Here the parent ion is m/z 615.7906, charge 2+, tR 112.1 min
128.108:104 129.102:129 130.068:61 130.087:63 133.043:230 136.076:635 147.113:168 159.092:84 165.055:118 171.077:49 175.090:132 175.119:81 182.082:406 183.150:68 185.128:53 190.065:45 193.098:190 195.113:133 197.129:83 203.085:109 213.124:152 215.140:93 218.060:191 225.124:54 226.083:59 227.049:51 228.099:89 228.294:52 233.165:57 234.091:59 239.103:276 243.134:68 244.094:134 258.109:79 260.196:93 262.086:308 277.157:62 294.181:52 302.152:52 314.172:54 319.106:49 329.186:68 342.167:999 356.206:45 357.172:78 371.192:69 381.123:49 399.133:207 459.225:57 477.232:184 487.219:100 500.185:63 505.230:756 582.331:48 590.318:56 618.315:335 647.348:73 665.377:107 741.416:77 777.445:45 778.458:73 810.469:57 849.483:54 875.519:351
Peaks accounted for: 182.082 y1 +Y; 239.103 y2 +G; 399.133 y3 +C[+57.0215]; 500.185 y4 +T; 213.124 b2 +[+42.0106]-LG; 342.167 b3 +E; 505.230 b4 +Y; 618.315 b5 +L; 381.123 y3-H2O; 195.113 b2-H2O; 487.219 b4-H2O; 128.108 a1; 185.128 a2; 314.172 a3; 477.232 a4; 590.318 a5; 190.065 int C[+57.0215]G-CO; 197.129 int IT-H2O; 215.140 int IT; 218.060 int C[+57.0215]G; 234.091 int TC[+57.0215]-CO; 262.086 int TC[+57.0215]; 277.157 int YL; 319.106 int TC[+57.0215]G; 133.043 imm C(cam); 136.076 imm Y
Peptide matches:
1) [+42.0106]-LGEYLITC[+57.0215]GY [0.90]
Formula: C56H83N11O18S | Theoretical neutral mass: 1229.5638 Da | Mass error: +2.3 ppm | Explained intensity: 63% | From protein: Profilin (Q68HB4) | Protein positions: 117-126 | Organism: Bombyx mori | Stretches of unproven order: L1-G2

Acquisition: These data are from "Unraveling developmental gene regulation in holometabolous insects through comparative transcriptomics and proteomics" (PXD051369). Organism of origin: Bombyx mori. The sample: material: whole animal; time: egg, freshly laid (white); stage: egg. enzyme=trypsin. Mass spectrometer: Orbitrap Exploris 480. Fragmentation method: HCD.